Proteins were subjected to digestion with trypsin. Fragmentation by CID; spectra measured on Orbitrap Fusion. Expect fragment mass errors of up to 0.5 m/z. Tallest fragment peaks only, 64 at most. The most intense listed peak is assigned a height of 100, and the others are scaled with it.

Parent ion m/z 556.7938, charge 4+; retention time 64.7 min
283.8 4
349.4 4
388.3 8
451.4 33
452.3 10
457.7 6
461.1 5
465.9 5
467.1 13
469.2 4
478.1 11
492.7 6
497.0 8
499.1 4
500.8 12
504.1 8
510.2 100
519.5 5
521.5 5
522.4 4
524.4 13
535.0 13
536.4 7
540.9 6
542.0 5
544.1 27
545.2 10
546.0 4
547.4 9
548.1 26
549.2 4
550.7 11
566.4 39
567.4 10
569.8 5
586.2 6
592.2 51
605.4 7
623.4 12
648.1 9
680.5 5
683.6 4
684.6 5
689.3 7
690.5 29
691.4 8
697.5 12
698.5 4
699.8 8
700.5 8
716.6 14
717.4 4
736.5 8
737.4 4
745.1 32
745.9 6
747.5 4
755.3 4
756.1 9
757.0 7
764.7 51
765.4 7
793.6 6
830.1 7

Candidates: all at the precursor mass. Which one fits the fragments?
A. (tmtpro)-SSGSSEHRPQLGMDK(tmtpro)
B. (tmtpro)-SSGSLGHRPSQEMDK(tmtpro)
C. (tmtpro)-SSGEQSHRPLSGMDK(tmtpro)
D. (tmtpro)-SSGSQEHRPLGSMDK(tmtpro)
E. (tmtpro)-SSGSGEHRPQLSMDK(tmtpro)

B, (tmtpro)-SSGSLGHRPSQEMDK(tmtpro). Counting the matched b and y ions gives 12 for A, 25 for B, 13 for C, 14 for D and 13 for E.

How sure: very strong, 99%
Peak annotations:
  451.4 y1
  452.3 y1 isotope
  467.1 b11(3+)
  478.1 y9(3+) or y5(2+)
  510.2 b12(3+)
  535.0 b8-18(2+) or y11(3+)
  536.4 b3
  544.1 b8(2+)
  566.4 y2
  567.4 y2 isotope
  569.8 y7(2+)
  592.2 b9(2+) or b14(3+)
  623.4 b4
  648.1 y8(2+)
  697.5 y3
  698.5 y3 isotope
  699.8 b11(2+)
  716.6 y9(2+)
  736.5 b5
  737.4 b5 isotope
  745.1 y10(2+)
  764.7 b12(2+)
  793.6 b6